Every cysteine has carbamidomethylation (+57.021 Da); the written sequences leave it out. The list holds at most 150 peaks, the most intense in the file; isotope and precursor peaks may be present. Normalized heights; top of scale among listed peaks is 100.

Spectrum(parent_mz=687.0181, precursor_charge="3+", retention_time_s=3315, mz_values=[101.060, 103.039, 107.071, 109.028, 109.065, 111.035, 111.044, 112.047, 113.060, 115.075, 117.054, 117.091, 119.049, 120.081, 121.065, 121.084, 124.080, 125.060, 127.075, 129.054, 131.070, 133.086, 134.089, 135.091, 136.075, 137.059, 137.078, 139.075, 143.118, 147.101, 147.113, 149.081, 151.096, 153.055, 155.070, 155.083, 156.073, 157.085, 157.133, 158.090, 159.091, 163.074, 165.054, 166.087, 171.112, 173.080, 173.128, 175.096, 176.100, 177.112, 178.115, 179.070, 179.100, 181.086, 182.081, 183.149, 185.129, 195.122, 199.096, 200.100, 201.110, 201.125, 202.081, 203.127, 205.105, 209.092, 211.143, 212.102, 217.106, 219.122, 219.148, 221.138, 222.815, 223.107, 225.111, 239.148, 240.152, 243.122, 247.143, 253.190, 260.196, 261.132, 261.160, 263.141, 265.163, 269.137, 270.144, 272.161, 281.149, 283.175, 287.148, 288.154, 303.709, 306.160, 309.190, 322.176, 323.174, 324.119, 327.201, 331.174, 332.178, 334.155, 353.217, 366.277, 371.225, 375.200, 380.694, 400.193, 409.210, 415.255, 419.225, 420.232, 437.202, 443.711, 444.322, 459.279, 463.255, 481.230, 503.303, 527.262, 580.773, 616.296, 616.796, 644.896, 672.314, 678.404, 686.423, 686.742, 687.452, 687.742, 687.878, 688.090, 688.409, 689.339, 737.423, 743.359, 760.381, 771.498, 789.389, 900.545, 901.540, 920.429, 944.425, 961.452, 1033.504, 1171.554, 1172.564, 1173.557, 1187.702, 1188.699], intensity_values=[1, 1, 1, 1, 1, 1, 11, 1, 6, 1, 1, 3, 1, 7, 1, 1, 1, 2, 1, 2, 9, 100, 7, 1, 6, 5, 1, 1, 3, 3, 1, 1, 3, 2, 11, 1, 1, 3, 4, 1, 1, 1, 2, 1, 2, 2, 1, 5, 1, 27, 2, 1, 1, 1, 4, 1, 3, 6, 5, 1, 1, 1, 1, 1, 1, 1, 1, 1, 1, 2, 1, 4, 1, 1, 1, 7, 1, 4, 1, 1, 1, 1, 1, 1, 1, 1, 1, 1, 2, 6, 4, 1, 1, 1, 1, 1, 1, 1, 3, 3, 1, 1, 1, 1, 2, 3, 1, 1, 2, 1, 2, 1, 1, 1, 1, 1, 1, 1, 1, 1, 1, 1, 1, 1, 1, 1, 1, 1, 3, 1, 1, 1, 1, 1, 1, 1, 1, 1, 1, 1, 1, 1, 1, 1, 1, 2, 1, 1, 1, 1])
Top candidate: WFAGNLASGGAAGASSLLFVY (0.60)
Measured neutral mass: 2058.032 Da
Marked peaks: y1 = 182.081, y2 = 281.149, b2 = 334.155, b6 = 689.339, b7 = 760.381, b10 = 961.452, y2-H2O = 263.141, b6-NH3 = 672.314, b7-NH3 = 743.359, b10-NH3 = 944.425, a2 = 306.160, F immonium = 120.081, Y immonium = 136.075, W immonium = 159.091, F immonium 13C = 121.084, Y immonium 13C = 137.078

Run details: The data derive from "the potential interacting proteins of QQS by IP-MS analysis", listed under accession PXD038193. Sample from Arabidopsis thaliana. Sample details: material: anthers; time: flower stage 12-15; genotype: wild type; extract: anti-FLAG immunoprecipitation. Digested with trypsin. Data were collected with HCD fragmentation on LTQ.